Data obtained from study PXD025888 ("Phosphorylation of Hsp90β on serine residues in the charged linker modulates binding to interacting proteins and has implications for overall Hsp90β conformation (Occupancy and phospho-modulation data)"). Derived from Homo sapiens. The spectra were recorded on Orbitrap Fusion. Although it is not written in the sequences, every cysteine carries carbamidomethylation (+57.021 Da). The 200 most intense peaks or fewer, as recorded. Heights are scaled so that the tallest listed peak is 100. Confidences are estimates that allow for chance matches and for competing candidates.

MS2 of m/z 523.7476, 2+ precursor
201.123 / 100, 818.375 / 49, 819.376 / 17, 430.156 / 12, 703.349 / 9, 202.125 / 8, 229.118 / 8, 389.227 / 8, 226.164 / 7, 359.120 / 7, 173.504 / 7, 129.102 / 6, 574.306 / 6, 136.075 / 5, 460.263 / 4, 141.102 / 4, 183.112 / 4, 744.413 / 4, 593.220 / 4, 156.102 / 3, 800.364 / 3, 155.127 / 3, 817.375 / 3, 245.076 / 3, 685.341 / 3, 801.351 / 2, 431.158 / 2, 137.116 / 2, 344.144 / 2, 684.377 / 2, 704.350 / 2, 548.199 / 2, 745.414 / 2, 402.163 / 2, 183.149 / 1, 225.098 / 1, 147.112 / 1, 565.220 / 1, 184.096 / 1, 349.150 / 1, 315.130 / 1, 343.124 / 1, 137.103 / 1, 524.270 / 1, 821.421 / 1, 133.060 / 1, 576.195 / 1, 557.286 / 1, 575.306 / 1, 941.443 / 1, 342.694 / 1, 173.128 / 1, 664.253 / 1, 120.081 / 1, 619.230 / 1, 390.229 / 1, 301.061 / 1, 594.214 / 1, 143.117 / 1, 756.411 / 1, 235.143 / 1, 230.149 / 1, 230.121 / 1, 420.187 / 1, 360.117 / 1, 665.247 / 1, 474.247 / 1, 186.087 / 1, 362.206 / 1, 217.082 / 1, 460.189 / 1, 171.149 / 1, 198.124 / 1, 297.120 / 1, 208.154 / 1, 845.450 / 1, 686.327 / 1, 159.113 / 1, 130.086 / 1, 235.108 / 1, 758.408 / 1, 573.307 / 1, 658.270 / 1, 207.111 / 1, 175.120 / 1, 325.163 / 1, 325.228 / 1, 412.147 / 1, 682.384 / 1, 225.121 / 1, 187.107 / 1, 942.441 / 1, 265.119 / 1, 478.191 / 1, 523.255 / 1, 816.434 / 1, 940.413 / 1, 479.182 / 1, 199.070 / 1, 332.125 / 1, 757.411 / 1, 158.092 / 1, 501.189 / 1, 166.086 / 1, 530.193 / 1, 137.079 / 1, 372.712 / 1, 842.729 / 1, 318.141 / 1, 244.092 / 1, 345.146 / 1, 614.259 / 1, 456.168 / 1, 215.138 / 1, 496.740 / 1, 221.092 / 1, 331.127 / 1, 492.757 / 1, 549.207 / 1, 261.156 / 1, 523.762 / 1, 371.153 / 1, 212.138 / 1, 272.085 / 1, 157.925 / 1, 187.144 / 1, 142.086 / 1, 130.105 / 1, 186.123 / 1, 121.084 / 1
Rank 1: DIDENAYAK(+8) (firm, 99%)
Modified residues: a heavy SILAC label on K9
Monoisotopic mass: 1045.4808 Da
Backbone bonds with an ion: 7 of 8
Protein: 26S proteasome non-ATPase regulatory subunit 2 (PSMD2, Q13200)
Protein positions: 220-228
Species: Homo sapiens
Precursor neutral mass: 1045.481 Da
Fragment matches:
- a2, 201.12
- y7, 818.38
- y7 isotope, 819.38
- int(DENA), 430.16
- y6, 703.35
- a2 isotope, 202.13
- b2, 229.12
- y3, 389.23
- y2, 226.16
- int(DEN), 359.12
- y5, 574.31
- imm(Y), 136.08
- y4, 460.26
- y7-H2O, 800.36
- y1, 155.13
- int(DE), 245.08
- y6-H2O, 685.34
- y7-NH3, 801.35
- int(DENA) isotope, 431.16
- y1-H2O, 137.12
- b3, 344.14
- y6 isotope, 704.35
- int(NAY), 349.15
- int(ENA), 315.13
- y5 isotope, 575.31
- y3 isotope, 390.23
- b2 isotope, 230.12
- int(NAYA), 420.19
- int(DEN) isotope, 360.12
- int(NA), 186.09
- int(DE-CO), 217.08
- int(ENA-H2O), 297.12
- y2-H2O, 208.15
- y6-NH3, 686.33
- int(AY), 235.11
- b6, 658.27
- int(AY-CO), 207.11
- int(ENAY), 478.19
- int(NA-CO), 158.09
- imm(Y) isotope, 137.08
- int(EN), 244.09
- b3 isotope, 345.15